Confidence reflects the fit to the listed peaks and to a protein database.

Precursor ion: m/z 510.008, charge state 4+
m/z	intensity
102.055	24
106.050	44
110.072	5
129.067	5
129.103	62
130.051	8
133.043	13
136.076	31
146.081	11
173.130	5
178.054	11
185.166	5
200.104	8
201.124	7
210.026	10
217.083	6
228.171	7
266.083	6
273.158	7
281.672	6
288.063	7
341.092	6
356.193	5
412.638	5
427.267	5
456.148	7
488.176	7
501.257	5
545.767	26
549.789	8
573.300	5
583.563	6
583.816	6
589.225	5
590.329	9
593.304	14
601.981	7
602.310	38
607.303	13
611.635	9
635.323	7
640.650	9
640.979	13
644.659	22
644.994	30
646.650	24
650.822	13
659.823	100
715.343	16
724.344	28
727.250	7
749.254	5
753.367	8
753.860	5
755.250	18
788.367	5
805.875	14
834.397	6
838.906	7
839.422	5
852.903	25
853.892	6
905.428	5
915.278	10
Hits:
* VKAQYEDIANRSRAEAES (prob. 0.99)
Mods: none; Chemical formula: C84H137N27O32; Explained intensity: 54%; Cleavages seen: 8 of 17; Residues the ladder does not order: A3-Q4, A9-E17
Marked peaks:
| m/z | ion |
|---|---|
| 659.82 | y12^2 |
| 106.05 | y1 |
| 602.31 | y11^2 |
| 136.08 | imm Y |
| 644.99 | b17^3 M+1 |
| 724.34 | y13^2 |
| 545.77 | y10^2 |
| 646.65 | y17^3 |
| 102.06 | imm E |
| 644.66 | b17^3 |
| 715.34 | y13-H2O^2 |
| 593.30 | y11-H2O^2 |
| 805.88 | y14^2 |
| 650.82 | y12-H2O^2 |
| 590.33 | b5 |
| 200.10 | internal-AQ |
| 228.17 | b2 |
| 834.40 | b7 |
| 217.08 | y2-H2O |
| 427.27 | b4 |
| 573.30 | b5-NH3 |

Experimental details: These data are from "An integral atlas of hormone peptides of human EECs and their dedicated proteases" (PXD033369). This sample is of Homo sapiens origin. Human ileum-derived organoids with doxycycline-inducible NEUROG3 were differentiated into enteroendocrine cells to study prohormone processing. CRISPR-Cas9 knockouts of hormone-processing proteases (PCSK1, PCSK2, PCSK1/PCSK2, CPE, CPB1 and others) were compared with parental and wild-type sibling clones by peptidomics of intracellular lysates and stimulated secretomes, in technical triplicates. Recorded for this sample: genotype: wild type. No protease was added before measurement. Analysis was carried out on Orbitrap Exploris 480.